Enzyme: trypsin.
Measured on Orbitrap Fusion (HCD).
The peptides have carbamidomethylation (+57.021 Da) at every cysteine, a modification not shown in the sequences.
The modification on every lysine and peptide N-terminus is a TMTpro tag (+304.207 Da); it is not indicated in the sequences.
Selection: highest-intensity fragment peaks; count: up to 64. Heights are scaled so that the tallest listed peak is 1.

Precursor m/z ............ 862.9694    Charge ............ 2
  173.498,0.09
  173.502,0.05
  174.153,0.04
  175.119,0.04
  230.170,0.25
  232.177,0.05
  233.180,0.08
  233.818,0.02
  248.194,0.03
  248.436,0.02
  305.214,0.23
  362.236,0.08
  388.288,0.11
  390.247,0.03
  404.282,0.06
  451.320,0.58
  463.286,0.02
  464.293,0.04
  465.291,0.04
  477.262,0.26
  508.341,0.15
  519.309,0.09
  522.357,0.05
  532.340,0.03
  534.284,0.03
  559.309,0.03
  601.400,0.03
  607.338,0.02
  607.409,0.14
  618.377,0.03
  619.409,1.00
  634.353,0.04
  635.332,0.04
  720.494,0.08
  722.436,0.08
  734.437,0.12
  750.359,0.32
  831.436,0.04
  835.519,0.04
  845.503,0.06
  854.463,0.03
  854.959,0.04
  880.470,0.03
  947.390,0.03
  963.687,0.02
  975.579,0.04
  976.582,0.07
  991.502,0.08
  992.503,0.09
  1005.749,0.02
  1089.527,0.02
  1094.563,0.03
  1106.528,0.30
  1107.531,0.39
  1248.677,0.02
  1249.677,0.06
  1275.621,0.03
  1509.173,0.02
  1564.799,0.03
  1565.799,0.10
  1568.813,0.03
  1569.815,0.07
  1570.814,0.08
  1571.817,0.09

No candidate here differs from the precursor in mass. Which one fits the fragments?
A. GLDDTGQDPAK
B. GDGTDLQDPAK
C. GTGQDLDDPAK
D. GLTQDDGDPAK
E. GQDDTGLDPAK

B. A count of matched b and y ions gives 7 for A, 13 for B, 8 for C, 7 for D and 7 for E.

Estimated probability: 99%
Fragment matches:
305.214: tag ion
362.236: b_1
451.320: y_1
477.262: b_2
522.357: y_2
534.284: b_3
601.400: y_3-H2O
607.338: a_4
619.409: y_3
635.332: b_4
734.437: y_4
750.359: b_5
854.463: prec-NH3++
854.959: prec-NH3++ isotope
975.579: y_6
991.502: b_7
992.503: b_7 isotope
1106.528: b_8
1107.531: b_8 isotope
1248.677: y_9